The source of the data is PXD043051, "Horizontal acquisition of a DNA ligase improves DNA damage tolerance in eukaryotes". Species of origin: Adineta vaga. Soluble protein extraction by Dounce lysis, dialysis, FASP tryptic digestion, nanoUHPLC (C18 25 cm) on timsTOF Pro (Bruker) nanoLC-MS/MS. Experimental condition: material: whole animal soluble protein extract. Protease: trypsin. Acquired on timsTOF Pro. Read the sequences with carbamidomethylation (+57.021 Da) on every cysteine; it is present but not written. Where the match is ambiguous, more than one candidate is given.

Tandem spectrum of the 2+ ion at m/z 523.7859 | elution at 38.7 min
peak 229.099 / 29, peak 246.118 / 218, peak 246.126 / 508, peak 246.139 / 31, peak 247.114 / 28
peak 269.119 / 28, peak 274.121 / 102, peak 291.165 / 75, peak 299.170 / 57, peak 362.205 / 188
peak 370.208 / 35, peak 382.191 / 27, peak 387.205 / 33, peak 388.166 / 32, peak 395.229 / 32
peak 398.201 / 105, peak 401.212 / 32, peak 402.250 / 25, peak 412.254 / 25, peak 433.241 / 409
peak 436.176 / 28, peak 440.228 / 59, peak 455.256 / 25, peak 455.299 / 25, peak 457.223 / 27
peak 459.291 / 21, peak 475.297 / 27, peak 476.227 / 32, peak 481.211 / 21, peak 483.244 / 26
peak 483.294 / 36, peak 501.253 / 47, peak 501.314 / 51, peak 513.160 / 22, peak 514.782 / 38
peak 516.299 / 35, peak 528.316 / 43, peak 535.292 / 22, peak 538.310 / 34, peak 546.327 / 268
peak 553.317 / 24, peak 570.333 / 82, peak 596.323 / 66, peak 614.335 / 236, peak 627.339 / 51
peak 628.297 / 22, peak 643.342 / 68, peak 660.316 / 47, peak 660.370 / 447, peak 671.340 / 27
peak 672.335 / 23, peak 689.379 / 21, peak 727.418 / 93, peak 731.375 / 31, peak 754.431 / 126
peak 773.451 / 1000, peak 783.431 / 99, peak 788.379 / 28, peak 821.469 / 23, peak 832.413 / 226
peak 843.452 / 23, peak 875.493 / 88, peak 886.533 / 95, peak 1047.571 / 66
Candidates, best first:
1) CILNIAASGK | 50%
2) CLLNIAASGK | 50%
Precursor neutral mass: 1045.557 Da
Ions assigned, assuming the first: 291.165 (y3), 362.205 (y4), 433.241 (y5), 546.327 (y6), 660.370 (y7), 773.451 (y8), 886.533 (y9), 274.121 (b2), 387.205 (b3), 501.253 (b4), 614.335 (b5), 843.452 (b8), 528.316 (y6-H2O), 643.342 (y7-NH3), 483.244 (b4-H2O), 596.323 (b5-H2O), 246.126 (a2), 514.782 (prec-H2O++), 299.170 (NIA internal), 370.208 (NIAA internal), 412.254 (LNIA internal)